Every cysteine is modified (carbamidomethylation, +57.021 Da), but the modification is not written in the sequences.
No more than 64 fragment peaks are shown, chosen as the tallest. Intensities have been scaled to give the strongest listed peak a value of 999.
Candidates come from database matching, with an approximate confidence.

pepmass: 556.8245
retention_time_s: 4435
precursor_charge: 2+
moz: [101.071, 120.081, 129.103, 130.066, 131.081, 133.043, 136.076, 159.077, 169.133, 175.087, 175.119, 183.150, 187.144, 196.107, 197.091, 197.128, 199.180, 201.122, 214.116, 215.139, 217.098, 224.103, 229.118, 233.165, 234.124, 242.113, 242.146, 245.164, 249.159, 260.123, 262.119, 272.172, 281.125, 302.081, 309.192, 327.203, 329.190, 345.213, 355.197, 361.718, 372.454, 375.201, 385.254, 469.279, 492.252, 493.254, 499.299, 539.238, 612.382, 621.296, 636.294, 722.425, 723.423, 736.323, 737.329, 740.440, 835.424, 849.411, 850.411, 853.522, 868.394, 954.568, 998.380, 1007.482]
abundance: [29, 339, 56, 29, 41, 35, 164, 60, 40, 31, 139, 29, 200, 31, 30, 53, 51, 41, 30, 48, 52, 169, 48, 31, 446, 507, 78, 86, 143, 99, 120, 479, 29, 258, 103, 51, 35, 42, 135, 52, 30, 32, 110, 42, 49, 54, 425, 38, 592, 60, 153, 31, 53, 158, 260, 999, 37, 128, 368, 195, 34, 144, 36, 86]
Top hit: GTTIQINIPR
Probability: 99%
Chemical formula: C48H85N15O15; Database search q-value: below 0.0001; Protein: histidine kinase (BSQ49_11680, A0A3Q8CL09); Species: Liquorilactobacillus hordei
Interpreted peaks:
y1 175.119
y2 272.172
y3 385.254
y4 499.299
y5 612.382
y6 740.440
y7 853.522
y8 954.568
b2 159.077
b3 260.123
y6-NH3 723.423
y8-NH3²⁺ 469.279
b3-H2O 242.113
b4-H2O 355.197
a2 131.081
internal TI-CO 187.144
internal TI-H2O 197.128
internal TI 215.139
imm. Q 101.071
Apparently also in the isolation window: NFLDEYGPR, charge 2, m/z 555.76; its peaks: b2 262.119, b3 375.201, y4 492.252, y5 621.296, y6 736.323, y7 849.411

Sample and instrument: Experimental condition: organism: Liquorilactobacillus hordei; strain: TMW 1.1822; material: whole culture cells; treatment: none (single culture); time: 10 hour; medium: water kefir medium. The proteins underwent trypsin digestion. Acquisition details: instrument Q Exactive HF, fragmentation HCD.